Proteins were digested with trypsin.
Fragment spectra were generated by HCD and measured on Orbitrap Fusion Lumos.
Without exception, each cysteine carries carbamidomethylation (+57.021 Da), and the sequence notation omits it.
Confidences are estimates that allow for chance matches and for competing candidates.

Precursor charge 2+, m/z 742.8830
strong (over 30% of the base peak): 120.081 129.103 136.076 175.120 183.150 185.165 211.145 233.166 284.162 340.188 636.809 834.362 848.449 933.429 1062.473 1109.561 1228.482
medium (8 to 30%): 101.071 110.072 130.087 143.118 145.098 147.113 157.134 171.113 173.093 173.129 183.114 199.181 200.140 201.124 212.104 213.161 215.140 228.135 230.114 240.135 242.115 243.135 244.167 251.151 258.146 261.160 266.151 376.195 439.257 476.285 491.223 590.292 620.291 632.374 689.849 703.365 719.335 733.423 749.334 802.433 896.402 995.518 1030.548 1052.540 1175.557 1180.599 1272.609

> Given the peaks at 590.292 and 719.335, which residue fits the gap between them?
The peaks are 129.043 apart, matching glutamate (E) with residue mass 129.043.

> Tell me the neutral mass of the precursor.
Neutral mass = 2 × (m/z − 1.00728) = 1483.751 Da.

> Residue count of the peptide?
A total of 13 residues.

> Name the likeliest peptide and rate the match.
#1 IVPIEVDEVDNSR 99%

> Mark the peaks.
ion	m/z
y9	1062.47
y11++	636.81
a2	185.17
PIE internal	340.19
y7	834.36
y8	933.43
y1	175.12
y11	1272.61
y6	719.34
b2	213.16
y5	590.29
y3	376.20
VPIE internal	439.26
y10	1175.56
y4	491.22

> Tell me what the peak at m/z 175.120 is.
For m/z 175.120, the assignment is y1: the last residue (R), charge 1+.

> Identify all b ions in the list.
b2.